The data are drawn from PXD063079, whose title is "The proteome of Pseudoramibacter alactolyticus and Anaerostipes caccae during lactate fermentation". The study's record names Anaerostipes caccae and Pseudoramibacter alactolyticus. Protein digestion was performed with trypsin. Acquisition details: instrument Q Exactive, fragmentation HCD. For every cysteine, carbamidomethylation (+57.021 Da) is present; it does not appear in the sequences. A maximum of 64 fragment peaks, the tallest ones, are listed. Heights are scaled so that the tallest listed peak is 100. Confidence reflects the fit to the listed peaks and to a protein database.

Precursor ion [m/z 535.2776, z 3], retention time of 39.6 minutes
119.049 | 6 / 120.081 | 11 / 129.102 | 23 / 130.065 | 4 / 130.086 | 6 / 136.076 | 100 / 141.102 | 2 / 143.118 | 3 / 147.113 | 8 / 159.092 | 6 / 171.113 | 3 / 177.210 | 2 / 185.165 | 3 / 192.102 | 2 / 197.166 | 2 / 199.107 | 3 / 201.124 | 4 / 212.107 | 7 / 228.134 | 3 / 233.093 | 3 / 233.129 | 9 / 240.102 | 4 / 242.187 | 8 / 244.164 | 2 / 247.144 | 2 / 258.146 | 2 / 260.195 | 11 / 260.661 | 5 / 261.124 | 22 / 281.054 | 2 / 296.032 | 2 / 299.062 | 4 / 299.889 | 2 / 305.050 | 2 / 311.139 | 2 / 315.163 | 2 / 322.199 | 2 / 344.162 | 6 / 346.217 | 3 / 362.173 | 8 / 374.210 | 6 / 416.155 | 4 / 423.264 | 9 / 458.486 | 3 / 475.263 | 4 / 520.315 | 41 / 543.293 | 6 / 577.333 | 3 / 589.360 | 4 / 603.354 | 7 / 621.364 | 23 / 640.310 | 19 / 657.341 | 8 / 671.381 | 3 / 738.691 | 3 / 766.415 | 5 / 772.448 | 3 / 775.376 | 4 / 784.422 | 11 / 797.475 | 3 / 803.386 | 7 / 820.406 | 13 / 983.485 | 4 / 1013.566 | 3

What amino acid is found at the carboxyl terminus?
K = lysine.

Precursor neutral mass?
1602.811 Da, the result of (m/z minus 1.00728) times 3.

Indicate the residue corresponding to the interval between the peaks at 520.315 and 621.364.
The separation is 101.049, consistent with threonine (T) at residue mass 101.048.

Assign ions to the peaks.
y1-H2O 129.102, y1-NH3 130.086, immonium Y 136.076, y1 147.113, immonium W 159.092, internal-TP-CO 171.113, internal-TP 199.107, internal-PY-CO 233.129, b2 242.187, y2 260.195, y4^2+ 260.661, internal-PY 261.124, internal-YTP-H2O 344.162, internal-YTP 362.173, internal-PYI 374.210, internal-WDN 416.155, y3 423.264, y4 520.315, b4 543.293, y5-H2O 603.354, y5 621.364, b5-NH3 640.310, b5 657.341, y6-H2O 766.415, y6 784.422, b6-NH3 803.386, b6 820.406

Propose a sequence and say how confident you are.
1. KLWDNYYTPYIK (prob. 0.99)

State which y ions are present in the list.
y1, y2, y3, y4, y5 and y6.